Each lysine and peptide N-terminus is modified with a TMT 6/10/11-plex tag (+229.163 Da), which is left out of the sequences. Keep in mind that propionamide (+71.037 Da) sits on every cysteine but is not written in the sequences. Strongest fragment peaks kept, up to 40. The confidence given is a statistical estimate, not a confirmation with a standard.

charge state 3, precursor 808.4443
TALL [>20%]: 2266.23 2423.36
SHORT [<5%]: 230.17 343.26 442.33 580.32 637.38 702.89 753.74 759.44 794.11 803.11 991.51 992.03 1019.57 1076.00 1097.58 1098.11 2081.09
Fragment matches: 1019.57 [y6]; 991.51 [y14++]; 2081.09 [y15 +V]; 343.26 [b1 +L]; 442.33 [b2 +V]; 759.44 [b5 +STE]; 702.89 [b10++]; 230.17 [tag ion]
Assignment: LVSTECLTTRPWVCSK
Estimated probability: 0.90
Other possibilities: none close
Modifications: only the fixed ones | Formula: C101[13C]8H181N25[15N]2O30S2 | Theoretical neutral mass: 2422.3118 Da | Share of listed intensity explained: 13% | Organism: Mus musculus | Precursor neutral mass: 2422.311 Da | Residues the ladder does not order: S3-E5, C6-R10, P11-K16

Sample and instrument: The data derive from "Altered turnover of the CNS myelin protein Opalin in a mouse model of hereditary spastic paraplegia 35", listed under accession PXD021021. Organism(s): Mus musculus. Recorded for this sample: material: brain myelin; mixed conditions: wild type and FA2H knockout at 6, 13 and 17 months. Digestion protease: trypsin. The peptides were measured on LTQ Orbitrap Velos. Fragments with a clear isotope pattern were recalculated as singly charged ions.